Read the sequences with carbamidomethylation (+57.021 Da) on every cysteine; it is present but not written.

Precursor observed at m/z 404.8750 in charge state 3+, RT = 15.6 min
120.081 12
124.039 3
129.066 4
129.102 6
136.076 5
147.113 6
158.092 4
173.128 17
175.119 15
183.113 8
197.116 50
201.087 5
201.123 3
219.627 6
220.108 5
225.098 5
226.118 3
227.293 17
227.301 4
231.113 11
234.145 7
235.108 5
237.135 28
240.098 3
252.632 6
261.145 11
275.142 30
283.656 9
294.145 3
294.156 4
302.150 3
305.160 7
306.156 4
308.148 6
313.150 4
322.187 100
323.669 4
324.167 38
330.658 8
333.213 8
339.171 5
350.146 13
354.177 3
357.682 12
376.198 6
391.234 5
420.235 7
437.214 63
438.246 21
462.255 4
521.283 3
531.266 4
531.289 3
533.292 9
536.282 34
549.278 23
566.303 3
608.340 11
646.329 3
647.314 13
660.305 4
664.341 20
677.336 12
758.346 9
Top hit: VHSPQQVDFR (almost certain, 99%)
Modifications: none | Molecular formula: C53H81N17O16 | Share of listed intensity explained: 59% | Bond coverage: 7 of 9 | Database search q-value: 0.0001 | Protein's organism: Homo sapiens | Residues the ladder does not order: V1-H2, P4-Q5
Peaks accounted for: {"imm. F": 120.081, "y1-NH3": 158.092, "y1": 175.119, "int(HS)": 225.098, "int(PQ)": 226.118, "b2": 237.135, "b5++": 275.142, "y2-NH3": 305.160, "b3-H2O": 306.156, "int(SPQ)": 313.150, "y2": 322.187, "y5-H2O++": 323.669, "b3": 324.167, "b6-NH3++": 330.658, "b6++": 339.171, "int(PQQ)": 354.177, "y3": 437.214, "a5": 521.283, "b5-H2O": 531.266, "y4": 536.282, "b5": 549.278, "y5-H2O": 646.329, "y5-NH3": 647.314, "b6-NH3": 660.305, "y5": 664.341, "b6": 677.336}

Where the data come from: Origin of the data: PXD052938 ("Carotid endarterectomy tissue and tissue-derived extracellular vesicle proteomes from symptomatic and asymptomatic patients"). Species: Homo sapiens. Protein digestion was performed with trypsin. Peptides were fragmented with HCD and the spectra were recorded on Orbitrap Exploris 480.